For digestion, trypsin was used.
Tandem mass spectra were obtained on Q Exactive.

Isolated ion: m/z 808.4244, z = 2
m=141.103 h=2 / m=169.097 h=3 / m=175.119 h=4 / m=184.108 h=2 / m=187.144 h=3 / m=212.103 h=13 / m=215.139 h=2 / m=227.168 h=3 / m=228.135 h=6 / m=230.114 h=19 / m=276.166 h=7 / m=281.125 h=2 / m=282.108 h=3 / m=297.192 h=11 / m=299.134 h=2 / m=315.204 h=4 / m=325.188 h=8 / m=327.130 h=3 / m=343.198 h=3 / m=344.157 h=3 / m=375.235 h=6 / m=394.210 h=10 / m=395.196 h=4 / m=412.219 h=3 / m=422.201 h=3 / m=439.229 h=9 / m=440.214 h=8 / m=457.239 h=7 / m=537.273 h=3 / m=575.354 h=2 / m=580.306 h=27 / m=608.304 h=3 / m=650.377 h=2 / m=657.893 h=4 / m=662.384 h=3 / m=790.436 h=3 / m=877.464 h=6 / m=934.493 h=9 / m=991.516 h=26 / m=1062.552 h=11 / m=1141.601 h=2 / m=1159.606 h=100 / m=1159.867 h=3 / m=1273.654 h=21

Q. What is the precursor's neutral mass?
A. 1614.834 Da, from (m/z − 1.00728) × 2.

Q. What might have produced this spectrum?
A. AGTLNPAGGSQSSIVTR (confident)

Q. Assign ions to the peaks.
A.
141.103: int(PA-CO)
169.097: int(PA)
175.119: y1
187.144: int(TL-CO)
212.103: b3-H2O
215.139: int(TL)
228.135: int(LN)
230.114: b3
276.166: y2
315.204: a4
325.188: b4-H2O
343.198: b4
375.235: y3
439.229: b5-H2O
440.214: b5-NH3
457.239: b5
575.354: y5
580.306: y12^2
608.304: b7-NH3
662.384: y6
790.436: y7
934.493: y9
991.516: y10
1062.552: y11
1141.601: y12-H2O
1159.606: y12
1273.654: y13

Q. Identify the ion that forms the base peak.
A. Assignment for m/z 1159.606: y12, i.e. the last 12 residues (PAGGSQSSIVTR), charge 1+.

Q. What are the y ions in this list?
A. y1, y2, y3, y5, y6, y7, y9, y10, y11, y12 and y13.

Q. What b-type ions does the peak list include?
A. b3, b4 and b5.